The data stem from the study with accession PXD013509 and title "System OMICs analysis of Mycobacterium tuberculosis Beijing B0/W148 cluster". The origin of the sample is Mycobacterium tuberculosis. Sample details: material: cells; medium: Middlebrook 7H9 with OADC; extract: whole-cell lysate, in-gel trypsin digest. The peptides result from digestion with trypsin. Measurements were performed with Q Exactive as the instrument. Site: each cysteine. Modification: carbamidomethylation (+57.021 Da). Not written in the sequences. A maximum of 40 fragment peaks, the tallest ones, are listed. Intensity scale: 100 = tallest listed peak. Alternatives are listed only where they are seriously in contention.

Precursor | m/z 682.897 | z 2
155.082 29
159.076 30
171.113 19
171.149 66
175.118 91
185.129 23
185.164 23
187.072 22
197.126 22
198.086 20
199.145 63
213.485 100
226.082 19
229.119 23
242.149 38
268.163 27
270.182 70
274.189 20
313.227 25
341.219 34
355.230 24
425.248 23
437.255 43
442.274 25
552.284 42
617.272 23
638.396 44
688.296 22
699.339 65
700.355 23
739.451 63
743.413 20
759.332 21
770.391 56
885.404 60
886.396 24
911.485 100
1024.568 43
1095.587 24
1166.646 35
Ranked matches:
1. VVAALGDTPVPVAR (99%)
Formula: C61H105N17O18; Theoretical neutral mass: 1363.7823 Da; Explained intensity: 52%; Cleavages seen: 8 of 13; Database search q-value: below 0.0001
Peaks accounted for: internal-VA 171.113, a2 171.149, y1 175.118, internal-AL 185.129, internal-PV 197.126, b2 199.145, internal-VAA 242.149, internal-PVA 268.163, b3 270.182, b4 341.219, internal-VAAL 355.230, y4-NH3 425.248, y4 442.274, y6 638.396, y7 739.451, y9 911.485, y10 1024.568, y12 1166.646